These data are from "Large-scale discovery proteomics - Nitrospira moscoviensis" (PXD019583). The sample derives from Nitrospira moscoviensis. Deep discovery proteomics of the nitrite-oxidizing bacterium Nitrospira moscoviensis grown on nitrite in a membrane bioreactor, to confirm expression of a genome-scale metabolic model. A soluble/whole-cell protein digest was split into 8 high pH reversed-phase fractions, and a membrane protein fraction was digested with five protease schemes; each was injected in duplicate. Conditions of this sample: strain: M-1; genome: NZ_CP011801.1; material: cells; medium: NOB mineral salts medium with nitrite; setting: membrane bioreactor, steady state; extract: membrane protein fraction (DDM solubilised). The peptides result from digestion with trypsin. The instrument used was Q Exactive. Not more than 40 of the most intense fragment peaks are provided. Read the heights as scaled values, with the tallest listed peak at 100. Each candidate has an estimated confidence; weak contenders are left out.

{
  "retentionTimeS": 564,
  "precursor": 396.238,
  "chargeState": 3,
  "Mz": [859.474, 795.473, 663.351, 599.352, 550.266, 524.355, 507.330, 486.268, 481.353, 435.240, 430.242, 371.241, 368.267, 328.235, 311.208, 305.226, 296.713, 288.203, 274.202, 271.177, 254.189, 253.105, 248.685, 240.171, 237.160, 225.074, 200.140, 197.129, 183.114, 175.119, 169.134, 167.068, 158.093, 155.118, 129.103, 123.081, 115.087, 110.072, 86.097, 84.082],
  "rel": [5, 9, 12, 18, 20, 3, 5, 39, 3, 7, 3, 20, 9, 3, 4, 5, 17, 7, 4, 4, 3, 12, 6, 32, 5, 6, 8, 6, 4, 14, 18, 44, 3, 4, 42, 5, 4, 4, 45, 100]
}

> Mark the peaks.
175.119,y1 +R
288.203,y2 +I
435.240,y3 +M[Oxidation]
550.266,y4 +D
663.351,y5 +I
859.474,y7 +PV
430.242,y7++
200.140,b2 +KA
328.235,b3 +K
524.355,b5 +PV
158.093,y1-NH3
271.177,y2-NH3
371.241,y3-CH4SO
486.268,y4-CH4SO
599.352,y5-CH4SO
795.473,y7-CH4SO
183.114,b2-NH3
311.208,b3-NH3
507.330,b5-NH3
84.082,Imm-K-NH3
86.097,Imm-L/I

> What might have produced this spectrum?
KAKPVIDM[Oxidation]IR
Confidence: 99%
Close rivals: -